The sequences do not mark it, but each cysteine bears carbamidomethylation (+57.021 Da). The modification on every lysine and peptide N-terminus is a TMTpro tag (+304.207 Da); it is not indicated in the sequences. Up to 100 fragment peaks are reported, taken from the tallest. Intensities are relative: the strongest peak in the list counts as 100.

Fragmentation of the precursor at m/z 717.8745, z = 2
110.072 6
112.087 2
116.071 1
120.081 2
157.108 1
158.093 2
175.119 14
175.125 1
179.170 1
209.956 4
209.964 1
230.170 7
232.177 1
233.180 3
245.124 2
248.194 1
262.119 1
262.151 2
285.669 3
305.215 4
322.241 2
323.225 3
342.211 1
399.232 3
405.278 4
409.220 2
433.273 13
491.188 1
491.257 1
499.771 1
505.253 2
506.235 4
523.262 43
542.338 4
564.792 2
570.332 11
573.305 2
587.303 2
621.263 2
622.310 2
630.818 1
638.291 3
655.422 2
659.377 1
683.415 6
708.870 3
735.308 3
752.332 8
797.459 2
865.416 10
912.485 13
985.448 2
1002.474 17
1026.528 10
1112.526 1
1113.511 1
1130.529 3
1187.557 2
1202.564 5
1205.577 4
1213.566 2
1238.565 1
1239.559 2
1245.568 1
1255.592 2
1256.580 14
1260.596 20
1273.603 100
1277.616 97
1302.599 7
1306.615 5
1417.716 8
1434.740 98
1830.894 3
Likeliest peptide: QHINDNFSR (99%)
Formula: C55[13C]7H96N18[15N]2O19
Monoisotopic mass: 1433.7336 Da
Bonds covered: 8 of 8
Precursor neutral mass: 1433.734 Da
Explained peaks:
m/z 175.119: y1
m/z 262.151: y2
m/z 409.220: y3
m/z 523.262: y4
m/z 638.291: y5
m/z 752.332: y6
m/z 865.416: y7
m/z 1002.474: y8
m/z 433.273: b1
m/z 570.332: b2
m/z 683.415: b3
m/z 797.459: b4
m/z 399.232: b4^2
m/z 912.485: b5
m/z 1026.528: b6
m/z 587.303: b7^2
m/z 630.818: b8^2
m/z 157.108: y1-H2O
m/z 158.093: y1-NH3
m/z 245.124: y2-NH3
m/z 505.253: y4-H2O
m/z 506.235: y4-NH3
m/z 621.263: y5-NH3
m/z 735.308: y6-NH3
m/z 985.448: y8-NH3
m/z 622.310: b8-NH3^2
m/z 405.278: a1
m/z 542.338: a2
m/z 655.422: a3
m/z 708.870: prec-H2O^2
m/z 1434.740: prec
m/z 491.188: internal NDNF
m/z 110.072: immonium H
m/z 112.087: immonium R-NH3
m/z 120.081: immonium F
m/z 305.215: tag ion

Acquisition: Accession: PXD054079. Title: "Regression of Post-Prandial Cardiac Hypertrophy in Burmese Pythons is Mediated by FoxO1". Biological source: Python bivittatus. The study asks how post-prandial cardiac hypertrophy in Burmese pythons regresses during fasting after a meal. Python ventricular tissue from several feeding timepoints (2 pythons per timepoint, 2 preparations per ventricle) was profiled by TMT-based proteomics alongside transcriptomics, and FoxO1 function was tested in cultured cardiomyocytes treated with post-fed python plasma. Sample conditions: material: heart ventricle tissue; mixed: pooled feeding timepoints (TMT multiplex). Proteolytic enzyme: trypsin. The instrument used was Q Exactive HF-X. The software merged each recognised isotope cluster into one peak at charge 1.